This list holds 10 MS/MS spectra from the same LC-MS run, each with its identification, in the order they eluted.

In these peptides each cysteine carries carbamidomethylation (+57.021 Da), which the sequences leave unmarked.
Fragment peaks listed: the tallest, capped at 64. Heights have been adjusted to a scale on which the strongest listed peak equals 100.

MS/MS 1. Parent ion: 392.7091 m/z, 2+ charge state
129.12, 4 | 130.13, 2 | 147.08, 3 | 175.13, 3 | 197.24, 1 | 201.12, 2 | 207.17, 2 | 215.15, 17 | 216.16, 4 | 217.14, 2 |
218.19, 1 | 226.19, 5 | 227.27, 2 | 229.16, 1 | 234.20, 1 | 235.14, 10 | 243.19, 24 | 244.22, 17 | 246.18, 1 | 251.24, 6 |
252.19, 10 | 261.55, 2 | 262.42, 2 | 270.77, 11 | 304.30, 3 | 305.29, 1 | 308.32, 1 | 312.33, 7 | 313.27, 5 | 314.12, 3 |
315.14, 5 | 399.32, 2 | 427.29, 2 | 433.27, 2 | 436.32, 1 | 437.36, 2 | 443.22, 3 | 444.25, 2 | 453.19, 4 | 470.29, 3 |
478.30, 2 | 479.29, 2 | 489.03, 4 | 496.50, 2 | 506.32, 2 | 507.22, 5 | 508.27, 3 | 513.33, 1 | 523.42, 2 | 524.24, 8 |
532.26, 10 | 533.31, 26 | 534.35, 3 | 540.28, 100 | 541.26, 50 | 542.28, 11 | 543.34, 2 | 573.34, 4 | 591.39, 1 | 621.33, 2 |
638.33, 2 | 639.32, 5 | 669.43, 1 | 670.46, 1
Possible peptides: {"NHFAAPK": 0.99}
Modified residues: none; Error: +1.1 ppm
Assignments:
129.12,y1-H2O
147.08,y1
226.19,y2-H2O
235.14,b2-NH3
252.19,b2
315.14,y3
453.19,b4-NH3
470.29,b4
524.24,b5-NH3
533.31,y5
534.35,y5 13C

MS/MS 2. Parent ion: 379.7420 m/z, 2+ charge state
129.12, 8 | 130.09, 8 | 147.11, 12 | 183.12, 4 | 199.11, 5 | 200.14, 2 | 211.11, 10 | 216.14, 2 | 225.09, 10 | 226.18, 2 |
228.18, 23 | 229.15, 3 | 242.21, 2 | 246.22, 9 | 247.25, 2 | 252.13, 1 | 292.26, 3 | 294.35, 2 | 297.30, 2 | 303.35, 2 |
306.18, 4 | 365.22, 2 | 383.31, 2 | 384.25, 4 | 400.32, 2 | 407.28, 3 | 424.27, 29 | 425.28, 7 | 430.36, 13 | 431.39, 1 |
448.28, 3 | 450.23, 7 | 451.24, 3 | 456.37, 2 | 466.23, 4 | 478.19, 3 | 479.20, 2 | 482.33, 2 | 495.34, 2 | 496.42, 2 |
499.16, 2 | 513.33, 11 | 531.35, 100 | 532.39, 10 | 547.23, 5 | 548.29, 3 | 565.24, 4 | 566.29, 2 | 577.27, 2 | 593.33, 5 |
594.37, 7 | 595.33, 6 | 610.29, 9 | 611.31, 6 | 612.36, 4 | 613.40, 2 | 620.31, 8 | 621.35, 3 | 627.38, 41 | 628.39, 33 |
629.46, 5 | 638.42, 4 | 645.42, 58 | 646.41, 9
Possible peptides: {"INTAIVK": 0.99}
Modified residues: none; Error: -0.5 ppm
Assignments:
129.12,y1-H2O
130.09,y1-NH3
147.11,y1
211.11,b2-NH3
228.18,b2
246.22,y2
430.36,y4
431.39,y4 13C
513.33,b5
531.35,y5
532.39,y5 13C
594.37,b6-H2O
645.42,y6
646.41,y6 13C

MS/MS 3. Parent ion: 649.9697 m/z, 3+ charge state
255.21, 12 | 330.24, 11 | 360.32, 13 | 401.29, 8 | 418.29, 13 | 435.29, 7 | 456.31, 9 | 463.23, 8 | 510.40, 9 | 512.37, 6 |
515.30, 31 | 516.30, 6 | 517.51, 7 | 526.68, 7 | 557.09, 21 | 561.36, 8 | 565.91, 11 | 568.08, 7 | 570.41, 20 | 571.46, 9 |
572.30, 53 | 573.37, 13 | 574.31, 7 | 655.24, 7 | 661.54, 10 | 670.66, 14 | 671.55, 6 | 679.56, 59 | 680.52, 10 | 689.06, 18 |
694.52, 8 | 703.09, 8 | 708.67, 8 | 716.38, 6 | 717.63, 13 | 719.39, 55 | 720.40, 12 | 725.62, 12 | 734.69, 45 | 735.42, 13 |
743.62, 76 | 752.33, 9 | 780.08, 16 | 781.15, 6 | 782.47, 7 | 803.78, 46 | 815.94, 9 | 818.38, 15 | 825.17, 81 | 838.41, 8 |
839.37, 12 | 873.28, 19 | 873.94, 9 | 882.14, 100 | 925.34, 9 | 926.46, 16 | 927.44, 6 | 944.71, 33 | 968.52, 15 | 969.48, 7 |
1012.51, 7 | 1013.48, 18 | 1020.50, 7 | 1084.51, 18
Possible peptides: {"ANNYQSLHTTVM[Oxidation]GPGGER": 0.99}
Modified residues: oxidation on M12; Error: -1.6 ppm
Assignments:
360.32,y7(2+)
418.29,y4
435.29,a4
463.23,b4
515.30,y5
516.30,y5 13C
565.91,b10(2+)
570.41,y11-H2O(2+)
572.30,y6
573.37,y6 13C
679.56,y13(2+)
689.06,b12(2+)
717.63,b13(2+)
719.39,y7
720.40,y7 13C
743.62,y14(2+)
815.94,y15-H2O(2+)
818.38,y8
825.17,y15(2+)
882.14,y16(2+)
1012.51,b9-NH3
1020.50,y10

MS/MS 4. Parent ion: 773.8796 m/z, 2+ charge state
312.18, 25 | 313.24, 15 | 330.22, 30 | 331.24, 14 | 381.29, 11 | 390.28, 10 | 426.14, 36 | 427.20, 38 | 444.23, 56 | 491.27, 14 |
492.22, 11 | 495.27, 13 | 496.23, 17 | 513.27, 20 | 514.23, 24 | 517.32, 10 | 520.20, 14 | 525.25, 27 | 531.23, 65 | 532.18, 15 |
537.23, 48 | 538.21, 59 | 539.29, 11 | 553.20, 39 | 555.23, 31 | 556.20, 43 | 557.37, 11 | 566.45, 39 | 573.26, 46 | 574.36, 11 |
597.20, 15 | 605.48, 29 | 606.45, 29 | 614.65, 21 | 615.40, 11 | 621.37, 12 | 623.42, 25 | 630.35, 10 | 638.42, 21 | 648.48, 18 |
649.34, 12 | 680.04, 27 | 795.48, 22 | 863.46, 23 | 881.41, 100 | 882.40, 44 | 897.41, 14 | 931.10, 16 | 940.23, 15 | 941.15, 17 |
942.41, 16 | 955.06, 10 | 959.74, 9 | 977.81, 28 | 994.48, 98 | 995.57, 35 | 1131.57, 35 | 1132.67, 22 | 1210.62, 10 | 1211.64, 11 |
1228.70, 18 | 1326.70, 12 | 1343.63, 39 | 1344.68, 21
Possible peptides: {"STLNHIEFNTADGK": 0.99}
Modified residues: none; Error: +1.5 ppm
Assignments:
390.28,y4
491.27,y5
525.25,a5
553.20,b5
566.45,y10(2+)
623.42,y11(2+)
638.42,a6
680.04,y12(2+)
795.48,b7
881.41,y8
882.40,y8 13C
942.41,b8
994.48,y9
995.57,y9 13C
1131.57,y10
1132.67,y10 13C
1210.62,b11-H2O
1211.64,b11-NH3
1326.70,b12-NH3
1343.63,b12
1344.68,b12 13C

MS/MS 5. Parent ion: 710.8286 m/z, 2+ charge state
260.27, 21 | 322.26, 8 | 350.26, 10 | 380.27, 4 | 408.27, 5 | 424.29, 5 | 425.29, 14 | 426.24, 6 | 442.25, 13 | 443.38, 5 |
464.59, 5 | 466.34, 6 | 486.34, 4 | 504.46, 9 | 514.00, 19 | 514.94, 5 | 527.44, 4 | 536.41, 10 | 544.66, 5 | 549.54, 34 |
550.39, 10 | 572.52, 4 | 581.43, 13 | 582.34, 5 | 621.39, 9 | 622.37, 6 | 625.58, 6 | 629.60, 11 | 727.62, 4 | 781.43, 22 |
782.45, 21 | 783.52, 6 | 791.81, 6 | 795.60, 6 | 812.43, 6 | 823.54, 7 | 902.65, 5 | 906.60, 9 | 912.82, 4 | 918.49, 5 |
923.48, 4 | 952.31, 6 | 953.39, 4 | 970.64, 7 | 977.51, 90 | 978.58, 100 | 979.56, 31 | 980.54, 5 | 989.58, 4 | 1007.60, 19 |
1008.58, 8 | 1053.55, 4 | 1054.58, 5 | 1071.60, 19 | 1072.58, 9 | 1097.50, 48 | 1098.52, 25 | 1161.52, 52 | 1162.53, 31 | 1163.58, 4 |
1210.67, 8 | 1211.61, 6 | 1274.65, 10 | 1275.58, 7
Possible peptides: {"YWTM[Oxidation]YREDLK": 0.99}
Modified residues: oxidation on M4; Error: -4.7 ppm
Assignments:
260.27,y2
322.26,a2
350.26,b2
486.34,y4-H2O
504.46,y4
536.41,y8(2+)
581.43,b8(2+)
629.60,y9(2+)
823.54,y6
970.64,y7
1053.55,y8-H2O
1054.58,y8-NH3
1071.60,y8
1072.58,y8 13C
1161.52,b8
1162.53,b8 13C
1274.65,b9
1275.58,b9 13C

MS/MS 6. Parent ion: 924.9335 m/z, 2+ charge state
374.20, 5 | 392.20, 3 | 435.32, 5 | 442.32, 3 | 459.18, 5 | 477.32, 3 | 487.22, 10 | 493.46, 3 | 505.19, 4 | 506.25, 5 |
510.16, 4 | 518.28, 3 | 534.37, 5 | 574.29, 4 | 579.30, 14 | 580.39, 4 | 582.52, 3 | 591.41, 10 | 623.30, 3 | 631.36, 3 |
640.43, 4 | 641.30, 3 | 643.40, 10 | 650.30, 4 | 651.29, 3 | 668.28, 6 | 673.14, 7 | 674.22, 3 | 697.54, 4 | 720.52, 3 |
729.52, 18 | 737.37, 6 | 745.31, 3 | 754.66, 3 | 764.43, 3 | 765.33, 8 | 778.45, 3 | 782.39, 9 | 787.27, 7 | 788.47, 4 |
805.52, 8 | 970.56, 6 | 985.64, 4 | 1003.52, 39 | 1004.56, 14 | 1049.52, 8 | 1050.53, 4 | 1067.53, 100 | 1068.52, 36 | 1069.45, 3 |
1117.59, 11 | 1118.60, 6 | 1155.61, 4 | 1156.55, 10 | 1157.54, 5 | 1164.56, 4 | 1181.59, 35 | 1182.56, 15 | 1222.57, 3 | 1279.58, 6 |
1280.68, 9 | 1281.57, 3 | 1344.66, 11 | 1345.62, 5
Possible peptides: {"EFDLYNPTPEHAM[Oxidation]LR": 0.99}
Modified residues: oxidation on M13; Error: +0.7 ppm
Assignments:
374.20,b3-H2O
392.20,b3
487.22,b4-H2O
505.19,b4
506.25,y4
534.37,y9(2+)
591.41,y10(2+)
643.40,y5
650.30,b5-H2O
668.28,b5
729.52,y12(2+)
764.43,b6-H2O
765.33,b6-NH3
782.39,b6
970.56,y8
1049.52,y9-H2O or a9
1067.53,y9
1068.52,y9 13C
1164.56,y10-NH3
1181.59,y10
1182.56,y10 13C
1344.66,y11
1345.62,y11 13C

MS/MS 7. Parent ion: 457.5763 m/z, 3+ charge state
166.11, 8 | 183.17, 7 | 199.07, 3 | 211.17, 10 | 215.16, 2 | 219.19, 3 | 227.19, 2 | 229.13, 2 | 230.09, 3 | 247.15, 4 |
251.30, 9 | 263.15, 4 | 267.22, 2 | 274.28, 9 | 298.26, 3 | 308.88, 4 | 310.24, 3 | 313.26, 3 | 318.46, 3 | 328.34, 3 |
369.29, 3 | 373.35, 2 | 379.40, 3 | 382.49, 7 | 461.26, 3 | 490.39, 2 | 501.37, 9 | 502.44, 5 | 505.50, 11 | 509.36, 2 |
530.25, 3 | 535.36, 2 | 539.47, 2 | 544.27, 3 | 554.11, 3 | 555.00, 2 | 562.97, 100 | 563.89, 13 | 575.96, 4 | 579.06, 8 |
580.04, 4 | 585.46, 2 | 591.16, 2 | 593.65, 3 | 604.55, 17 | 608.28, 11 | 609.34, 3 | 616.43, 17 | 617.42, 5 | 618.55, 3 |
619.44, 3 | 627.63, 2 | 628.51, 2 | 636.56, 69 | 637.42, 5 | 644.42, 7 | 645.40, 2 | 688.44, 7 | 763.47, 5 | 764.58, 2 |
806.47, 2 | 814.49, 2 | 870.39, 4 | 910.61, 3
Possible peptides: {"VM[Oxidation]DVFFDVVRK": 0.99}
Modified residues: oxidation on M2; Error: +0.5 ppm
Assignments:
219.19,a2
229.13,b2-H2O
247.15,b2
251.30,y4(2+)
308.88,y5(2+)
461.26,b4
501.37,y4
505.50,y8(2+)
562.97,y9(2+)
608.28,b5
609.34,b5 13C
616.43,y5
617.42,y5 13C
636.56,y10(2+)
763.47,y6
764.58,y6 13C
870.39,b7
910.61,y7

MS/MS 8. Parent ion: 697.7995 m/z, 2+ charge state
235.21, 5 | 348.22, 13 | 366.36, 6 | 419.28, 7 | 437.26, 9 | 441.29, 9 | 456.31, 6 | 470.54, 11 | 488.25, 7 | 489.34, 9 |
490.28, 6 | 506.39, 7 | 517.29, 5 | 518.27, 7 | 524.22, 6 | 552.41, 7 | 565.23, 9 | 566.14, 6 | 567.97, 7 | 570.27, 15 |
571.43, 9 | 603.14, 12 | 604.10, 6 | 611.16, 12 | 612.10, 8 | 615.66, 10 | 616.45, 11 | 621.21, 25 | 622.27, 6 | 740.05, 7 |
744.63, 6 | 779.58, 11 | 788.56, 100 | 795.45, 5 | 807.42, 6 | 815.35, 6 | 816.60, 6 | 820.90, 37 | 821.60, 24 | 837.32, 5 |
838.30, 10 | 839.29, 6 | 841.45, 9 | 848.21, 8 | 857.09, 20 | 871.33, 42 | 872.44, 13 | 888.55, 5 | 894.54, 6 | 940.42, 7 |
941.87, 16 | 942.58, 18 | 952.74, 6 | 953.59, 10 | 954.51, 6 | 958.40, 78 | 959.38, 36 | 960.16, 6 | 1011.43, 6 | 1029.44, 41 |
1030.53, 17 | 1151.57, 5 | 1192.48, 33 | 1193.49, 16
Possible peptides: {"TTYASWDEFM[Oxidation]K": 0.99}
Modified residues: oxidation on M10; Error: -1.1 ppm
Assignments:
348.22,b3-H2O
419.28,b4-H2O
437.26,b4
441.29,y3
524.22,b5
570.27,y4
807.42,b7-H2O
871.33,y6
872.44,y6 13C
940.42,y7-H2O
958.40,y7
959.38,y7 13C
1011.43,y8-H2O
1029.44,y8
1030.53,y8 13C
1192.48,y9
1193.49,y9 13C

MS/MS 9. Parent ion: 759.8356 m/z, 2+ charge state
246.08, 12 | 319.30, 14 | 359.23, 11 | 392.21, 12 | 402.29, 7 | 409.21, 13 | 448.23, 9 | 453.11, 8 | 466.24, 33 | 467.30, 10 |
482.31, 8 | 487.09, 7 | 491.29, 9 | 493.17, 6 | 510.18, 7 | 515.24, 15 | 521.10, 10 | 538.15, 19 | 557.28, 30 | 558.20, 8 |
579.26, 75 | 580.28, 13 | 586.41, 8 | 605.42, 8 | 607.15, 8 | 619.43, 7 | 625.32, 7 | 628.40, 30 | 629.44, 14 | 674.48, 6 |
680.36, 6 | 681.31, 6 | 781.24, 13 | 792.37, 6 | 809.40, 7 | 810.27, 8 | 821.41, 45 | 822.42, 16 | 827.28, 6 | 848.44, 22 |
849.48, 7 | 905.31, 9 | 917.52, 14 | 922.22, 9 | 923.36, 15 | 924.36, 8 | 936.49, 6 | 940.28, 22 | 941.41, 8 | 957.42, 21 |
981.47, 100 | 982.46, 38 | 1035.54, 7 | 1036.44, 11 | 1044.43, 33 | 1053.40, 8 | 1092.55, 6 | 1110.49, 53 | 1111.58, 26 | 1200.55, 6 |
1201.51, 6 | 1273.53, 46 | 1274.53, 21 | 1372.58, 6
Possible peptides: {"MNYECEILM[Oxidation]TAK": 0.99}
Modified residues: oxidation on M9; Error: +0.1 ppm
Assignments:
246.08,b2
319.30,y3
392.21,b3-NH3
402.29,y7-H2O(2+)
409.21,b3
448.23,y4-H2O
466.24,y4
467.30,y4 13C
482.31,y8-H2O(2+)
491.29,y8(2+)
510.18,a4
521.10,b4-NH3
538.15,b4
579.26,y5
580.28,y5 13C
628.40,y10-H2O(2+)
674.48,y6-H2O
810.27,b6-NH3
821.41,y7
822.42,y7 13C
827.28,b6
922.22,b7-H2O
923.36,b7-NH3
924.36,b7-NH3 13C
940.28,b7
941.41,b7 13C
981.47,y8
982.46,y8 13C
1035.54,b8-H2O
1036.44,b8-NH3
1053.40,b8
1092.55,y9-H2O
1110.49,y9
1111.58,y9 13C
1200.55,b9
1201.51,b9 13C
1273.53,y10
1274.53,y10 13C
1372.58,b11

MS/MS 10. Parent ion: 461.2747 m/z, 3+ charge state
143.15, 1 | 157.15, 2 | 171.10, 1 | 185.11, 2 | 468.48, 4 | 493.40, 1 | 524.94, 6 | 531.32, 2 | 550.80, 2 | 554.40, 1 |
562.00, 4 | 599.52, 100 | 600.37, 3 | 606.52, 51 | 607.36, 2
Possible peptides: {"ALPDIEVIDLRK": 0.90}
Modified residues: none; Error: +3.3 ppm
Assignments:
157.15,a2
185.11,b2
550.80,y9(2+)
599.52,y10(2+)

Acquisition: Sample conditions: organism: Bdellovibrio bacteriovorus; material: cells; extract: sucrose gradient top fraction (soluble cytosolic proteins); method: LTQ Orbitrap Velos, CID, 120 min stepped gradient. Proteins were cut into peptides with trypsin. The spectra were recorded with CID fragmentation. Low-resolution MS/MS; allow 0.5 m/z on fragment masses.